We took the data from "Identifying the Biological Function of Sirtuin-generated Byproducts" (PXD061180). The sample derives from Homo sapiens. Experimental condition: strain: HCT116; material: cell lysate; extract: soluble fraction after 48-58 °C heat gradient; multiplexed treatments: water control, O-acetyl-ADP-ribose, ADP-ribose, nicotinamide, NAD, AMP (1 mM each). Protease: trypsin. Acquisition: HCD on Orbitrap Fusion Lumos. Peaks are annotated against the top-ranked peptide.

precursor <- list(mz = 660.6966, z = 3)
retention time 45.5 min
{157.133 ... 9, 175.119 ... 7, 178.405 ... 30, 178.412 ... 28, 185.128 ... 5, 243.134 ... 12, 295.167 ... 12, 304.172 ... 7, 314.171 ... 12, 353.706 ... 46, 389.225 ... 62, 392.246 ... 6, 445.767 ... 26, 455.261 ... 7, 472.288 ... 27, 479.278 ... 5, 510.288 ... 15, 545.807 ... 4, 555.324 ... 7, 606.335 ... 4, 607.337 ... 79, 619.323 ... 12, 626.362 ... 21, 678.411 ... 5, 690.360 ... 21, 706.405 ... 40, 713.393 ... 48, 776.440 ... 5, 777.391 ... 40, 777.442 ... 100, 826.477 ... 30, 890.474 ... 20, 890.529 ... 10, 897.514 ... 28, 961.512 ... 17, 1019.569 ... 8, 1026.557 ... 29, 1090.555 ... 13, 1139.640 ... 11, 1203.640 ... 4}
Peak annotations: 175.119 -> y_1, 472.288 -> y_4, 619.323 -> y_5, 690.360 -> y_6, 777.391 -> y_7, 890.474 -> y_8, 961.512 -> y_9, 1090.555 -> y_10, 1203.640 -> y_11, 392.246 -> b_1, 479.278 -> b_2, 607.337 -> b_3, 706.405 -> b_4, 777.442 -> b_5, 890.529 -> b_6, 1019.569 -> b_7, 455.261 -> y_4-NH3, 555.324 -> y_5-CH4SO, 626.362 -> y_6-CH4SO, 713.393 -> y_7-CH4SO, 826.477 -> y_8-CH4SO, 897.514 -> y_9-CH4SO, 1026.557 -> y_10-CH4SO, 1139.640 -> y_11-CH4SO, 678.411 -> a_4, 157.133 -> AI-CO internal, 185.128 -> AI internal, 243.134 -> IE internal, 314.171 -> AIE internal
Likeliest peptide: (tmtpro)-SSQVAIEALSAM(ox)PTVR (confidence 99%)
PTMs: a TMTpro tag on the N-terminus and oxidation on M12 | Theoretical neutral mass: 1979.0682 Da | Precursor error: -0.1 ppm | Cleavages seen: 13 of 15 | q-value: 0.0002